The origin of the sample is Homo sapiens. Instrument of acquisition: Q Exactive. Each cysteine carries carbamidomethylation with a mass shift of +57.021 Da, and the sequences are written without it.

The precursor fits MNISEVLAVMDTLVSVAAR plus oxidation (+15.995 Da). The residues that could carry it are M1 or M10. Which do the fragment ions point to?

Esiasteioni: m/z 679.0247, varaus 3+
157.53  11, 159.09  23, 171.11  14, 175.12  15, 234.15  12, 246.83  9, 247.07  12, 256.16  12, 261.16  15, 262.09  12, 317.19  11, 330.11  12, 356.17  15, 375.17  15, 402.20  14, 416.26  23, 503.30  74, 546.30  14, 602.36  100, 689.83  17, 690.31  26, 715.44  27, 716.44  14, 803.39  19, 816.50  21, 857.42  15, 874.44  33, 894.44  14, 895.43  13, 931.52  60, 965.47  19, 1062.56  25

A fit to b6 at 690.31, b8 at 874.44 and y10 at 1062.56 is obtained with M1 and not with M10. site: M1 | peptide: M(+15.99)NISEVLAVMDTLVSVAAR.

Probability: 99%
Labelled peaks: 175.12 = y1, 317.19 = y3, 416.26 = y4, 503.30 = y5, 602.36 = y6, 715.44 = y7, 816.50 = y8, 931.52 = y9, 1062.56 = y10, 262.09 = b2, 375.17 = b3, 690.31 = b6, 803.39 = b7, 874.44 = b8, 857.42 = b8-NH3, 171.11 = int AV, 247.07 = int MD, 716.44 = y7 M+1